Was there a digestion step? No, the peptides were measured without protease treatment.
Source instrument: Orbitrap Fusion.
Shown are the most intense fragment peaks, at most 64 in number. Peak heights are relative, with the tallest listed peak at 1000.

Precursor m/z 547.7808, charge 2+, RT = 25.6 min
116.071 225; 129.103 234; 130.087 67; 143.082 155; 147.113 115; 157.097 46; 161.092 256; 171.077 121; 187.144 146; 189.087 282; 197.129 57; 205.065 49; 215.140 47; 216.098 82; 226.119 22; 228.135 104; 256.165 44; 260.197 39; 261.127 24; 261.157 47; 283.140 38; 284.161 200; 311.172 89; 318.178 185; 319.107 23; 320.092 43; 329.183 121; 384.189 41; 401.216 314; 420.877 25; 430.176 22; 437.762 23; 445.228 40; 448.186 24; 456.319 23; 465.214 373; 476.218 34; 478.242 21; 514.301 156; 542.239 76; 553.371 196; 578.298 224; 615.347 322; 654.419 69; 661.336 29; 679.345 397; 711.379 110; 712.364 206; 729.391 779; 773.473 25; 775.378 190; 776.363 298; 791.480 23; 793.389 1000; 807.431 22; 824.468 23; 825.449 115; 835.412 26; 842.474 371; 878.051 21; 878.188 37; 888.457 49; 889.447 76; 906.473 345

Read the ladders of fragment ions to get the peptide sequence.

In neutral form, the 2+ precursor at m/z 547.7808 has a mass of 1093.547 Da.

y series read C-terminus first; origin at water plus a proton (19.018):
y1 147.113: +128.095 = K
y2 261.157: +114.044 = N
y3 318.178: +57.021 = G
y4 465.214: +147.036 = M(+15.99)
y5 578.298: +113.084 = L/I
y6 679.345: +101.047 = T
y7 793.389: +114.044 = N
y8 906.473: +113.084 = L/I
Remaining mass between the last y ion and MH+: 188.08 = possibly G + M, or S + T (order not shown)

Combined: <gap 188.08>LNTLM(ox)GNK. These steps give only the mass of each gap. L = Leu or Ile.

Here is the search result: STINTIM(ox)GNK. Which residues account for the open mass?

188.08 Da is ST, whose residues add up to 188.080.
Its calculated mass is 1093.544 Da, and the precursor gives 1093.547.

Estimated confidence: confident, 99%
Interpreted peaks: 793.389 = y7; 729.391 = y7-CH4SO; 679.345 = y6; 465.214 = y4; 842.474 = y8-CH4SO; 906.473 = y8; 615.347 = y6-CH4SO; 401.216 = y4-CH4SO; 776.363 = y7-NH3; 189.087 = b2; 161.092 = a2; 129.103 = y1-H2O; 578.298 = y5; 284.161 = b3-H2O; 775.378 = y7-H2O; 318.178 = y3; 514.301 = y5-CH4SO; 187.144 = TI-CO internal; 171.077 = b2-H2O; 329.183 = TIN internal; 147.113 = y1; 228.135 = IN internal; 311.172 = TIN-H2O internal; 216.098 = NT internal; 889.447 = y8-NH3; 130.087 = y1-NH3; 197.129 = TI-H2O internal; 888.457 = y8-H2O; 205.065 = M(ox)G internal; 215.140 = TI internal; 261.157 = y2; 445.228 = y8-NH3^2; 476.218 = NTIM(ox) internal; 661.336 = y6-H2O; 261.127 = IM(ox) internal; 448.186 = y4-NH3; 319.107 = M(ox)GN internal